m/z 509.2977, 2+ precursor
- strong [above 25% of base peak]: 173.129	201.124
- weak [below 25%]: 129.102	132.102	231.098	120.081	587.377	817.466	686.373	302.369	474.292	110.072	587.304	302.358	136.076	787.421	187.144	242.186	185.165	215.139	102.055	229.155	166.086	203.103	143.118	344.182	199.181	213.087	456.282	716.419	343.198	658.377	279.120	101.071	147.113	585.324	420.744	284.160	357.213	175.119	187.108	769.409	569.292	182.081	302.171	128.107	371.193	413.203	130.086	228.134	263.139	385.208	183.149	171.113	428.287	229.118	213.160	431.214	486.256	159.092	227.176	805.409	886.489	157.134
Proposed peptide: SLTEIKDVL (confident)
Theoretical neutral mass: 1016.5754 Da
Matched intensity: 61%
Bond coverage: 6 of 8
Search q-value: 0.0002
Organism: Legionella pneumophila
Assignments: 102.055 E immonium, 132.102 y1, 173.129 a2, 187.144 LT-CO internal, 201.124 b2, 203.103 TE-CO internal, 213.087 TE-H2O internal, 213.160 y2-H2O, 215.139 LT internal, 231.098 TE internal, 242.186 IK internal, 284.160 b3-H2O, 302.171 b3, 343.198 KDV internal, 344.182 LTE internal, 357.213 IKD internal, 385.208 b7-H2O 2+, 413.203 b4-H2O, 431.214 b4, 456.282 y4-H2O, 474.292 y4, 486.256 EIKD internal, 587.377 y5, 716.419 y6, 769.409 b7-H2O, 787.421 b7, 817.466 y7, 886.489 b8

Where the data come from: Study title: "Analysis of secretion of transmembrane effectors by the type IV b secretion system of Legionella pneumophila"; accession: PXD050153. Derived from Legionella pneumophila. Proteins were digested with trypsin. Instrument = Q Exactive; fragmentation = HCD.